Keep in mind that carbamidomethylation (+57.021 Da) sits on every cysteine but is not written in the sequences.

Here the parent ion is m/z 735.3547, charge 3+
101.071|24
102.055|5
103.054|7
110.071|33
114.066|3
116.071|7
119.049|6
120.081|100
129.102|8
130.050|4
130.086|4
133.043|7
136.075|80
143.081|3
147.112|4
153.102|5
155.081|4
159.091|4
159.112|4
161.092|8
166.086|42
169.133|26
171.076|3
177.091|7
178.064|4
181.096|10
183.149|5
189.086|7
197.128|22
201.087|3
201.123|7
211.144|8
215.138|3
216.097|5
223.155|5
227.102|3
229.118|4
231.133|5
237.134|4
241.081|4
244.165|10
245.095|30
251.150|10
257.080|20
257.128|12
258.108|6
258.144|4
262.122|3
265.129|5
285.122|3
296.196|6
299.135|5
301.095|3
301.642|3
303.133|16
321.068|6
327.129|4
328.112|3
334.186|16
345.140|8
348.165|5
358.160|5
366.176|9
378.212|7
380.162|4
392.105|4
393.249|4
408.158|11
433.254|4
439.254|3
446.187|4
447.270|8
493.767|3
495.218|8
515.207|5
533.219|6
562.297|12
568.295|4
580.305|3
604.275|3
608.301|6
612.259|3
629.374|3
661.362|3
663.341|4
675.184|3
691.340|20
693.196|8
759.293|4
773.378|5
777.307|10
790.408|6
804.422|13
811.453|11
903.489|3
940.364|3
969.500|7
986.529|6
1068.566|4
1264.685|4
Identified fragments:
* 166.086 = y1
* 773.378 = y6
* 969.500 = y8
* 1068.566 = y9
* 1264.685 = y11
* 189.086 = b2
* 446.187 = b4
* 533.219 = b5
* 777.307 = b7
* 940.364 = b8
* 171.076 = b2-H2O
* 299.135 = b3-H2O
* 515.207 = b5-H2O
* 612.259 = b6-H2O
* 759.293 = b7-H2O
* 161.092 = a2
* 296.196 = int. PVV
* 327.129 = int. SQE-H2O
* 334.186 = int. PVH
* 345.140 = int. SQE
* 358.160 = int. LDE
* 366.176 = int. HLD
* 393.249 = int. PVVP
* 408.158 = int. PM(ox)Y
* 433.254 = int. VPVH
* 447.270 = int. PVHL
* 495.218 = int. HLDE
* 562.297 = int. PVHLD
* 604.275 = int. PM(ox)YPV
* 629.374 = int. PVVPVH
* 691.340 = int. PVHLDE
* 101.071 = imm Q
* 102.055 = imm E
* 110.071 = imm H
* 120.081 = imm F
* 136.075 = imm Y
Possible peptides:
1. TSQESPM(ox)YPVVPVHLDEIF [99%]
Modified residues: oxidation on M7
Chemical formula: C100H150N22O32S
Matched intensity: 54%
Protein's organism: Rattus norvegicus

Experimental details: The sample is from Rattus norvegicus. The study defines the protein composition of scent marks deposited by female rats and compares it with voided urine and clitoral gland extracts to identify the tissue origin of scent proteins. Samples come from Brown Norway and Wistar Han laboratory females and from wild-caught females, and were analysed by label-free quantitative proteomics. Experimental condition: method: nanoLC-MS/MS, data-dependent acquisition, label-free. Protein digestion was performed with trypsin.